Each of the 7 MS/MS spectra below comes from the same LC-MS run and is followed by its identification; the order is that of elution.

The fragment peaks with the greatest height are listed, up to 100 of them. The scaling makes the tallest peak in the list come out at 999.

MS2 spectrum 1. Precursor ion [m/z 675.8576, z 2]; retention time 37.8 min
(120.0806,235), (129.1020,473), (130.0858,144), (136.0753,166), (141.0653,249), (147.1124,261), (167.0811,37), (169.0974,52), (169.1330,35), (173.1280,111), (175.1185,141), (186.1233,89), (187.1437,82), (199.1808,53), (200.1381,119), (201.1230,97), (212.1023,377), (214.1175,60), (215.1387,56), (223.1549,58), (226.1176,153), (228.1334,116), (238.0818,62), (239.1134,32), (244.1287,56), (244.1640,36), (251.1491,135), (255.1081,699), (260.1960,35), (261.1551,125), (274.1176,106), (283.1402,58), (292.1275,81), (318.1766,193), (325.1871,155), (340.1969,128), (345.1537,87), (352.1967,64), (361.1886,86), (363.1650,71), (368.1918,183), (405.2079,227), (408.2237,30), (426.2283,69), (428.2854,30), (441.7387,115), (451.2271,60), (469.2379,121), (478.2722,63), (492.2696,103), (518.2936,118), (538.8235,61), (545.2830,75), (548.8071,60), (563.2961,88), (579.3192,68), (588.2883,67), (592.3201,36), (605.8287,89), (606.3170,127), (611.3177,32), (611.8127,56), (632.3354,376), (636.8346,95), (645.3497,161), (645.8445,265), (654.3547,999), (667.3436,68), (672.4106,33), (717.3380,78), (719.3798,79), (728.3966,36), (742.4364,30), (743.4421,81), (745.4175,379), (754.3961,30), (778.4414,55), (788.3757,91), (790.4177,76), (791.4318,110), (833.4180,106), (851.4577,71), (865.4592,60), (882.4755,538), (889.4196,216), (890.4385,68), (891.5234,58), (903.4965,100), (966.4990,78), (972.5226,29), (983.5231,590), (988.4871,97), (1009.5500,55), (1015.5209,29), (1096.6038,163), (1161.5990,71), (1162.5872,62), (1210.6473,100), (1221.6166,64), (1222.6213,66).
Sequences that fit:
- (carb)-PNLTHLNLSGNK: 99%
Precursor mass error: -3.3 ppm | Measured neutral mass: 1349.701 Da | Order not shown by the fragments: none
Peak identities: y1-H2O+ 129.10 | y1-NH3+ 130.09 | b1+ 141.07 | y1+ 147.11 | internal LS-CO 173.13 | internal LT-CO 187.14 | internal NL-CO 200.14 | internal LS 201.12 | internal LT 215.14 | internal HL-CO 223.15 | internal NL 228.13 | b2-NH3+ 238.08 | internal TH 239.11 | y2-NH3+ 244.13 | internal HL 251.15 | b2+ 255.11 | y2+ 261.16 | y3+ 318.18 | a3+ 340.20 | internal LTH 352.20 | b3+ 368.19 | y4+ 405.21 | y8++ 441.74 | b4-H2O+ 451.23 | b4+ 469.24 | internal HLNL 478.27 | y9++ 492.27 | y5+ 518.29 | y10++ 548.81 | b5-H2O+ 588.29 | y11++ 605.83 | y6+ 632.34 | p-NH3++ 667.34 | b6+ 719.38 | y7-NH3+ 728.40 | y7+ 745.42 | b7+ 833.42 | y8+ 882.48 | y9-NH3+ 966.50 | y9+ 983.52 | b9-H2O+ 1015.52 | y10+ 1096.60 | y11+ 1210.65

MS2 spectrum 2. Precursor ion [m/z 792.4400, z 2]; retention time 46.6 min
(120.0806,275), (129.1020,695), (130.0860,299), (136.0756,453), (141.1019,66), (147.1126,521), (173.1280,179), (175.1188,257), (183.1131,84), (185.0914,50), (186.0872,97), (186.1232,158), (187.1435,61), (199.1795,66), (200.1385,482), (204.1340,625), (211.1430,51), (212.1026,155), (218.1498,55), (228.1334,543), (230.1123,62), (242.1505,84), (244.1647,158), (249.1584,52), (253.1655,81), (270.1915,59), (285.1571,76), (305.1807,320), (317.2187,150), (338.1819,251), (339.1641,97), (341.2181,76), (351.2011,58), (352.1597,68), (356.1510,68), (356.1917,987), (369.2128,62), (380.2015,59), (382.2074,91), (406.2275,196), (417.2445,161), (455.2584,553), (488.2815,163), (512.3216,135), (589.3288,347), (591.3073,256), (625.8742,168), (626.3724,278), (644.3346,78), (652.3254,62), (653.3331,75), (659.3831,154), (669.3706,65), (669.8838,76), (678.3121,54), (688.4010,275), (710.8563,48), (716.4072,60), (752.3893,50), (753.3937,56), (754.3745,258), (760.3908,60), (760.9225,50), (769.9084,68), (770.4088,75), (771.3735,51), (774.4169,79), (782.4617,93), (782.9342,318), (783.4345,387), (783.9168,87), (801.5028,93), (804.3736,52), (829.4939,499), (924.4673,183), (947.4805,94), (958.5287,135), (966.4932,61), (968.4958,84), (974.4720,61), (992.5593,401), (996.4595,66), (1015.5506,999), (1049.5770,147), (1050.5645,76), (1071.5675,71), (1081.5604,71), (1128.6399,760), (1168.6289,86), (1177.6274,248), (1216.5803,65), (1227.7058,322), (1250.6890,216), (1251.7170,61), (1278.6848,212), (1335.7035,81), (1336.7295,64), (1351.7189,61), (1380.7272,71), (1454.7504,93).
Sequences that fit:
- NLQVIGGNVVTAAQAK isolated at M+1: 90%
Protein match: Inosine-5'-monophosphate dehydrogenase 2 (IMPDH2, P12268) | Measured neutral mass: 1582.865 Da (M+1 peak) | Order not shown by the fragments: N1-L2, G7-V9, A13-Q14
Peak identities: y1-H2O+ 129.10 | y1-NH3+ 130.09 | y1+ 147.11 | a2+ 200.14 | y2+ 218.15 | b2+ 228.13 | internal LQ 242.15 | b3-H2O+ 338.18 | b3-NH3+ 339.16 | internal LQV 341.22 | b3+ 356.19 | y4+ 417.24 | b4+ 455.26 | y5+ 488.28 | y6+ 589.33 | y7+ 688.40 | p-H2O++ 782.93 | p-NH3++ 783.43 | y10+ 958.53 | y11+ 1015.55 | y12+ 1128.64 | y13+ 1227.71
Likely co-fragmented peptide: LREIFGLYGQTTGK [z=2] - y2+ 204.13 | b2+ 270.19 | y3+ 305.18 | y4+ 406.23 | b4+ 512.32 | y6+ 591.31 | b5+ 659.38 | b6+ 716.41 | y7+ 754.37 | b7+ 829.49 | b8+ 992.56 | b9+ 1049.58 | b10+ 1177.63 | b11+ 1278.68

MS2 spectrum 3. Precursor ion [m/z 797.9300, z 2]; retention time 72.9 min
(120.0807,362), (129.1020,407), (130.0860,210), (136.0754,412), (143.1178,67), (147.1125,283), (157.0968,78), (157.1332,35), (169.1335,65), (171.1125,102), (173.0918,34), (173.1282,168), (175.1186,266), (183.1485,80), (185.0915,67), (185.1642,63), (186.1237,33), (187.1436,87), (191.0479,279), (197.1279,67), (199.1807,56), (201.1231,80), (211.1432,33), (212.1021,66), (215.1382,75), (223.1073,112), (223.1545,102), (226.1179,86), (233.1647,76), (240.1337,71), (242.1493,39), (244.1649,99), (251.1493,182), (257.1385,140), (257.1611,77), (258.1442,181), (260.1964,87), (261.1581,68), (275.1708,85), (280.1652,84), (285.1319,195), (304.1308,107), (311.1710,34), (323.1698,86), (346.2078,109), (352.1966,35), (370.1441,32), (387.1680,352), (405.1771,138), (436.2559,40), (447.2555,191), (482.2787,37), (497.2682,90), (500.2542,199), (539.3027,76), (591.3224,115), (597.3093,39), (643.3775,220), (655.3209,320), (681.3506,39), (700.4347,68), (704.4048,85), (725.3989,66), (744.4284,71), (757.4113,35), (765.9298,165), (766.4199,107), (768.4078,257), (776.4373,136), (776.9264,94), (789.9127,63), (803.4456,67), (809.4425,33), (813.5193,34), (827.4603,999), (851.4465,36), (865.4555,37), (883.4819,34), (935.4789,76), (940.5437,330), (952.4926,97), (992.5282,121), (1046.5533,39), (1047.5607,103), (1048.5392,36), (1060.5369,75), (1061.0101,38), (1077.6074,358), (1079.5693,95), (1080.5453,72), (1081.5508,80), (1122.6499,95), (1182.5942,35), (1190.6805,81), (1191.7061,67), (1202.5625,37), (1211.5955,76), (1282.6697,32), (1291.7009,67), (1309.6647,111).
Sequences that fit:
- (carb)-M(ox)ITIHLPSPVTAQK: 99%
Precursor mass error: -5.9 ppm | Protein match: Elongation factor 2 (EEF2, P13639) | Measured neutral mass: 1593.845 Da | Order not shown by the fragments: P9-V10
Peak identities: y1-H2O+ 129.10 | y1-NH3+ 130.09 | y1+ 147.11 | internal PS-CO 157.10 | internal PV-CO 169.13 | internal TA 173.09 | internal VT-CO 173.13 | internal LP-CO 183.15 | internal PS 185.09 | internal IT-CO 187.14 | b1+ 191.05 | internal PV 197.13 | internal VT 201.12 | internal LP 211.14 | internal IT 215.14 | internal IH-CO 223.15 | b2-CH4SO+ 240.13 | internal IH 251.15 | y2-H2O+ 257.16 | y2-NH3+ 258.14 | y2+ 275.17 | b2+ 304.13 | y3+ 346.21 | internal TIH 352.20 | b3-H2O+ 387.17 | b3+ 405.18 | y4+ 447.26 | internal PVTAQ 497.27 | b4-H2O+ 500.25 | y10++ 539.30 | b5-CH4SO+ 591.32 | y6+ 643.38 | b5+ 655.32 | b6-CH4SO+ 704.40 | p-CH4SO++ 765.93 | b6+ 768.41 | y8-H2O+ 809.44 | y8+ 827.46 | b7+ 865.46 | y9+ 940.54 | b8+ 952.49 | y10+ 1077.61 | y11+ 1190.68

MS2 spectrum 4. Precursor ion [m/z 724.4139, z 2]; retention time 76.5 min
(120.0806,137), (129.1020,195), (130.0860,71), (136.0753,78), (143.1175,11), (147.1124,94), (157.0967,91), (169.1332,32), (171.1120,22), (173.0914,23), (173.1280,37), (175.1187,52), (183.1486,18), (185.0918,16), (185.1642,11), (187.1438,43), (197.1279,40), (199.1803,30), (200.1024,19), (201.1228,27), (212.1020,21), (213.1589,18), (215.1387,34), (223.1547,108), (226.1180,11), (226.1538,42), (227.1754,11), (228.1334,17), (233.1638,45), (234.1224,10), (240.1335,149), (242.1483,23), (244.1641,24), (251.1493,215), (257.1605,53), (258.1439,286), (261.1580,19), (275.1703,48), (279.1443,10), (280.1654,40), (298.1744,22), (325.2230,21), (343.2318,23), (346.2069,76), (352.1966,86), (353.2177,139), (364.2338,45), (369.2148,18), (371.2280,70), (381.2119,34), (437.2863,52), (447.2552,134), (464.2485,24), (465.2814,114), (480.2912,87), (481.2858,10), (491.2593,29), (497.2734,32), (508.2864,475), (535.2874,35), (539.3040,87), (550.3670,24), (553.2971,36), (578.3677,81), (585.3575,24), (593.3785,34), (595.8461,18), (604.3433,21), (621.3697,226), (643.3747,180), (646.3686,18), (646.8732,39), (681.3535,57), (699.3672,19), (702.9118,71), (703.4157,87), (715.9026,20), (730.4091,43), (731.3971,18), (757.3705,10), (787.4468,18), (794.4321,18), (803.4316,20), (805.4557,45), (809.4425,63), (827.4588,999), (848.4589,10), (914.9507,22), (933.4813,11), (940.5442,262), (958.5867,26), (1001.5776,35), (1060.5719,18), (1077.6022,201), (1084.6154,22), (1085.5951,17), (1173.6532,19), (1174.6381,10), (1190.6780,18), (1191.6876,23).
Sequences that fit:
- (carb)-ITIHLPSPVTAQK: 99%
Precursor mass error: -4.3 ppm | Protein match: Elongation factor 2 (EEF2, P13639) | Measured neutral mass: 1446.813 Da | Order not shown by the fragments: P8-V9
Peak identities: a1+ 129.10 | y1-NH3+ 130.09 | y1+ 147.11 | b1+ 157.10 | internal PV-CO 169.13 | internal TA 173.09 | internal VT-CO 173.13 | internal PS 185.09 | internal TI-CO 187.14 | internal PV 197.13 | internal AQ 200.10 | internal VT 201.12 | internal TI 215.14 | internal IH-CO 223.15 | b2-H2O+ 240.13 | internal IH 251.15 | y2-H2O+ 257.16 | b2+ 258.14 | y2+ 275.17 | internal LPS-H2O 280.17 | internal LPS 298.17 | a3+ 343.23 | y3+ 346.21 | internal TIH 352.20 | b3-H2O+ 353.22 | internal IHL 364.23 | internal PVTA 369.21 | b3+ 371.23 | internal PSPV 381.21 | y4+ 447.26 | internal TIHL 465.28 | a4+ 480.29 | internal PVTAQ 497.27 | b4+ 508.29 | y10++ 539.30 | internal PSPVTA 553.30 | a5+ 593.38 | y11++ 595.85 | b5+ 621.37 | y6+ 643.37 | y12++ 646.37 | p-NH3++ 715.90 | y7+ 730.41 | b7-H2O+ 787.45 | b7+ 805.46 | y8-H2O+ 809.44 | y8+ 827.46 | y9+ 940.54 | b9+ 1001.58 | y10-NH3+ 1060.57 | y10+ 1077.60 | b10-H2O+ 1084.62 | b11+ 1173.65 | y11+ 1190.68 | y11+ isotope 1191.69

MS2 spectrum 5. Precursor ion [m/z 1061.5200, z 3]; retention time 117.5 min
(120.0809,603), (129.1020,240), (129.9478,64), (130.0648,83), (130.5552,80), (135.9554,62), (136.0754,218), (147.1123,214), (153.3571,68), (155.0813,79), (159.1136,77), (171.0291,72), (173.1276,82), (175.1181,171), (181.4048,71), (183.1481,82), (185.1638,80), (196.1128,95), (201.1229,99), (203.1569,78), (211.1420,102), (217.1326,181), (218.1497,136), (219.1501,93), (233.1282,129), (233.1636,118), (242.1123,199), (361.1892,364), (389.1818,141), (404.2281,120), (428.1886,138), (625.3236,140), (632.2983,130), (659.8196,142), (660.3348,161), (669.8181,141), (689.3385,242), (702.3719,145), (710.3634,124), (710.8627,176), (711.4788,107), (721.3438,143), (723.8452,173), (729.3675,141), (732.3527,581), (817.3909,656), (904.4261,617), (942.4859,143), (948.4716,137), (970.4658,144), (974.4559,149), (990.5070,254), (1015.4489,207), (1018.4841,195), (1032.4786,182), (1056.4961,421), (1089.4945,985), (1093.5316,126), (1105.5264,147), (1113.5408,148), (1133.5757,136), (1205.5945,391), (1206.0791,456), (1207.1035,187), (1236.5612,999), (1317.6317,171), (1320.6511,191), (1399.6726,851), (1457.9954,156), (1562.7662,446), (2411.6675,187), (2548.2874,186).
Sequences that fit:
- (ac)-SVRSGPFGQIFRPDNFVFGQSGAGNNWAK: 90%
Precursor mass error: -3.2 ppm | Measured neutral mass: 3181.538 Da | Order not shown by the fragments: S1-R3, S4-F7, G8-I10, F11-V17, G22-A23, G24-N26
Peak identities: immonium F 120.08 | y1-H2O+ 129.10 | y1+ 147.11 | internal GP 155.08 | a2+ 201.12 | y2+ 218.15 | internal SGP 242.11 | internal SGPF 389.18 | y3+ 404.23 | y13-NH3++ 659.82 | y6+ 689.34 | y8+ 817.39 | y9+ 904.43 | y18-NH3++ 974.46 | y10-NH3+ 1015.45 | y10+ 1032.48 | y19++ 1056.50 | y11+ 1089.49 | y22++ 1205.59 | y12+ 1236.56 | y13-H2O+ 1317.63 | y26++ 1399.67

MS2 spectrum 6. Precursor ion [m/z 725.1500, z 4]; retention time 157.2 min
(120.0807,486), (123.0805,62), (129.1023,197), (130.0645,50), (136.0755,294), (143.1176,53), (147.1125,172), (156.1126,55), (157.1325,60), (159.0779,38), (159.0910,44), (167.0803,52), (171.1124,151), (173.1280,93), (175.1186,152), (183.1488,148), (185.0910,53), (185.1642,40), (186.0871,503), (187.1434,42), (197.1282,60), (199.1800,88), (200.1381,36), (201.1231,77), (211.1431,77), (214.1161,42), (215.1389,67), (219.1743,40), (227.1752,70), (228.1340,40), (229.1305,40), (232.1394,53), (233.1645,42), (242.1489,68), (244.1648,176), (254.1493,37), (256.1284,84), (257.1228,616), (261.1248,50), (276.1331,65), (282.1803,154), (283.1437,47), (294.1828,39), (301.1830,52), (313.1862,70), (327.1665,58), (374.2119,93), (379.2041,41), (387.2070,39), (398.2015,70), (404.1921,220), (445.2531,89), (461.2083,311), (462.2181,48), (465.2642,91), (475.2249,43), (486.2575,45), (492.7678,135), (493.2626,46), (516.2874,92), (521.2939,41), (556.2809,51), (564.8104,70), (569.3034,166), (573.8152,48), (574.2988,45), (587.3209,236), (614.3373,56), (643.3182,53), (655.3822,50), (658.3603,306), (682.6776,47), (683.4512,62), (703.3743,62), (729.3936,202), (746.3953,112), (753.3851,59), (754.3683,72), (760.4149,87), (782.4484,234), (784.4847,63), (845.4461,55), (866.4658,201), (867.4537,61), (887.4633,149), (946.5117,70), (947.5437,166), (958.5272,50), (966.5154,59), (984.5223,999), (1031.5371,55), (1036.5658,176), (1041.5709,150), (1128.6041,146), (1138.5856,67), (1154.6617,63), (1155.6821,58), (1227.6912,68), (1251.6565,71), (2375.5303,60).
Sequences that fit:
- (carb)-AAAFGLSVPNVHGALAPLAIPSAAAAAAAAGR: 99%
Precursor mass error: +1.3 ppm | Measured neutral mass: 2896.571 Da | Order not shown by the fragments: A1-A2, S7-A16, P17-I20, S22-A23
Peak identities: immonium F 120.08 | internal GL-CO 143.12 | internal SA 159.08 | internal PS-H2O 167.08 | internal GL 171.11 | internal LS-CO 173.13 | y1+ 175.12 | internal PL-CO 183.15 | internal PS 185.09 | b2+ 186.09 | internal VP 197.13 | internal LS 201.12 | internal PL 211.14 | internal NV 214.12 | a3+ 229.13 | y2+ 232.14 | internal GAL 242.15 | internal PSA 256.13 | b3+ 257.12 | internal AFG 276.13 | internal LAP 282.18 | internal GALA 313.19 | internal PSAA 327.17 | y4+ 374.21 | internal SVPN 398.20 | b4+ 404.19 | y5+ 445.25 | b5+ 461.21 | y12++ 492.77 | y6+ 516.29 | b6-H2O+ 556.28 | b6+ 574.30 | y7+ 587.32 | b7-H2O+ 643.32 | y8+ 658.36 | y9+ 729.39 | b16++ 760.41 | y11+ 887.46 | y12-H2O+ 966.52 | y12+ 984.52

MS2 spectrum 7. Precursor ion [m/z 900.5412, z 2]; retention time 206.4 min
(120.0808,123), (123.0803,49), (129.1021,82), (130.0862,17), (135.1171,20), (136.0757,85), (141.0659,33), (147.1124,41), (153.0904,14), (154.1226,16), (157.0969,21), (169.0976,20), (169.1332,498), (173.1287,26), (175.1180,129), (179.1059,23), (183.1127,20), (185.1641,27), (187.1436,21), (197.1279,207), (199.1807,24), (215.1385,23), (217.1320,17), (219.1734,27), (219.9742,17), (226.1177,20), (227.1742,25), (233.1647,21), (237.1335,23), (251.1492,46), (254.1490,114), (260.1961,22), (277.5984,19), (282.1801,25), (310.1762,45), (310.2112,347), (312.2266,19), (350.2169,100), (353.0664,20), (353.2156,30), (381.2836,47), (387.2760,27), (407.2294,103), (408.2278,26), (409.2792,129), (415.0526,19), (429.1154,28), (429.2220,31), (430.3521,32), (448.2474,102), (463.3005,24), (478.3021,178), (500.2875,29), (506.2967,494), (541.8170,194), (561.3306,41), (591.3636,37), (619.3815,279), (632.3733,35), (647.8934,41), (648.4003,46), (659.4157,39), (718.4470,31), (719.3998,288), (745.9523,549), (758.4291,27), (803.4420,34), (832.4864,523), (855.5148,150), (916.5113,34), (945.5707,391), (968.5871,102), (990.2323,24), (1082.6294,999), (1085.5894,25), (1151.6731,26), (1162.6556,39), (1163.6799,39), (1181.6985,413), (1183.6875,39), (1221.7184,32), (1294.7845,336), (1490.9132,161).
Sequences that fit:
- (pyro)-QVVPVLVHLLSAISSVR: 99%
Precursor mass error: +0.5 ppm | Protein match: Exosome RNA helicase MTR4 (MTREX, P42285) | Measured neutral mass: 1799.068 Da | Order not shown by the fragments: Q1-V3, S14-V16
Peak identities: internal VP-CO 169.13 | y1+ 175.12 | a2+ 183.11 | internal VP 197.13 | internal LL-CO 199.18 | internal LL 227.17 | internal VH 237.13 | internal HL 251.15 | a3+ 282.18 | b3+ 310.18 | internal PVL 310.21 | internal VLV 312.23 | internal LVH 350.22 | b4+ 407.23 | y8-NH3++ 408.23 | internal VPVL 409.28 | y4+ 448.25 | internal LVHL 463.30 | a5+ 478.30 | b5+ 506.30 | y10++ 541.82 | y5+ 561.33 | y11++ 591.36 | b6+ 619.38 | y6+ 632.37 | y12++ 647.89 | y12++ isotope 648.40 | b7+ 718.45 | y7+ 719.40 | y14++ 745.95 | y8+ 832.49 | b8+ 855.51 | y9+ 945.57 | b9+ 968.59 | y10+ 1082.63 | b11-NH3+ 1151.67 | y11-H2O+ 1163.68 | y11+ 1181.70 | b12-H2O+ 1221.72 | y12+ 1294.78 | y14+ 1490.91

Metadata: The sample is from Homo sapiens. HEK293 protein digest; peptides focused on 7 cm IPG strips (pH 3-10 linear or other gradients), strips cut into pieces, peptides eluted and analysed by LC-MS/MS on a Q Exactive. Sample details: run type: fraction series; strain: HEK293; material: cells; dose: 1 mg peptide; fraction: 06. These are HCD spectra.